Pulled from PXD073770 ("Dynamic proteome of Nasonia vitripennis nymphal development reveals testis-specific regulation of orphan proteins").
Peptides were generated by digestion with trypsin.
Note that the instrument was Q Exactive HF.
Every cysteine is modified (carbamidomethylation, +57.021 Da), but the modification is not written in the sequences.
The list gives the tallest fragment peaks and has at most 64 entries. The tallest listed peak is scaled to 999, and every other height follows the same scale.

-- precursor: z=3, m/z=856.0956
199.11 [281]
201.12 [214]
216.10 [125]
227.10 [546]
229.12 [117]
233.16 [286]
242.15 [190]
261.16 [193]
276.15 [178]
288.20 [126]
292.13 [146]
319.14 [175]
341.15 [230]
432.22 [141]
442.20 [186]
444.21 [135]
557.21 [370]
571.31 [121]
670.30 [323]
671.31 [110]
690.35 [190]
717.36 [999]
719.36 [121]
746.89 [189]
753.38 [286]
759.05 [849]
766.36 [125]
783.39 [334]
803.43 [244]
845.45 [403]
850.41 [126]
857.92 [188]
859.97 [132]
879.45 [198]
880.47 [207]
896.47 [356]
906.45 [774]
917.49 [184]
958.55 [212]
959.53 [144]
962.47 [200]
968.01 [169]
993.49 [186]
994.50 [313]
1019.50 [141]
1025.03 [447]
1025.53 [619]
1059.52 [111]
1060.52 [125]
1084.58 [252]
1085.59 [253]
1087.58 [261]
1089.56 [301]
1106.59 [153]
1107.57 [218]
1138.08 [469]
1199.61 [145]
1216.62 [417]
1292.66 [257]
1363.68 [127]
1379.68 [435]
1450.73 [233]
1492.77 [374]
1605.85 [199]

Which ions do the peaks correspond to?
717.36	y_6
759.05	y_19^3+
1025.53	y_17^2+ iso1
1138.08	y_19^2+
1025.03	y_17^2+
1379.68	y_11
1216.62	y_10
845.45	y_7
1492.77	y_12
1089.56	y_18^2+
1087.58	y_9
803.43	y_13^2+
341.15	internal PEN
958.55	y_8
1605.85	y_13
690.35	y_11^2+
746.89	y_12^2+
917.49	y_15^2+
276.15	y_2
968.01	y_16^2+
292.13	b_3
1199.61	y_10-NH3
444.21	internal NTDI
859.97	y_14^2+
850.41	prec-NH3^3+

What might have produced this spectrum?
AGYPENTDIILYEEIKPNMVEK - 99%